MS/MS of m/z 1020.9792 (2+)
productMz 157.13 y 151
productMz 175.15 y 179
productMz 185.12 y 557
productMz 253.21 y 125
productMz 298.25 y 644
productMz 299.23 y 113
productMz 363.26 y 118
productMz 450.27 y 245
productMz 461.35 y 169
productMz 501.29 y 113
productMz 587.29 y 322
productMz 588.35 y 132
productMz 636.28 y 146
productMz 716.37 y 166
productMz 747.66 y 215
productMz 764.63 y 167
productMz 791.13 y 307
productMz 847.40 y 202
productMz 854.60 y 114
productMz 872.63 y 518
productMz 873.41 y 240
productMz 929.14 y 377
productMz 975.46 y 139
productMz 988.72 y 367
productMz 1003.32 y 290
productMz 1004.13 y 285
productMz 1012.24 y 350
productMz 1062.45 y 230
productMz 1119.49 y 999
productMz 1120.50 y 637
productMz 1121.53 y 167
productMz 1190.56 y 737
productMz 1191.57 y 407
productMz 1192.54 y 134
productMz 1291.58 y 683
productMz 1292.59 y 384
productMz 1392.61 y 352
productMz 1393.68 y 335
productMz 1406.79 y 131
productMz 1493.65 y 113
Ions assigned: 175.15 = y1 +R; 363.26 = y3 +GM; 450.27 = y4 +S; 587.29 = y5 +H; 716.37 = y6 +E; 847.40 = y7 +M; 975.46 = y8 +Q; 1062.45 = y9 +S; 1119.49 = y10 +G; 1190.56 = y11 +A; 1291.58 = y12 +T; 1392.61 = y13 +T; 1493.65 = y14 +T; 747.66 = y14++; 791.13 = y15++ +S; 872.63 = y16++ +Y; 929.14 = y17++ +I; 185.12 = b2 +AL; 298.25 = b3 +I; 461.35 = b4 +Y; 157.13 = a2 or y1-H2O; 1012.24 = precursor-H2O++; 588.35 = y5 M+1; 1120.50 = y10 M+1; 1191.57 = y11 M+1; 1292.59 = y12 M+1; 1393.68 = y13 M+1
Match: ALIYSTTTAGSQMEHSGMR - very strong
Molecular formula: C84H137N25O30S2
Share of listed intensity explained: 80%
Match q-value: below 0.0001
Observed mass: 2039.944 Da
Order not shown by the fragments: A1-L2, G17-M18

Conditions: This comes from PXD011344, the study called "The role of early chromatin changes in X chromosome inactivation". Sample species: Mus musculus. The study examines the order of chromatin and transcription changes during X chromosome loss of activity, induced by doxycycline-driven Xist expression in female mouse embryonic stem cells. To find HDAC3 interaction partners, anti-FLAG immunoprecipitations from endogenously 3xFLAG-tagged HDAC3 cells were compared with untagged parental cells by label-free mass spectrometry, in five replicates each. The proteins underwent trypsin digestion. Instrument used: Orbitrap Fusion. Fragmentation used: HCD. Low-resolution MS/MS; allow 0.5 m/z on fragment masses.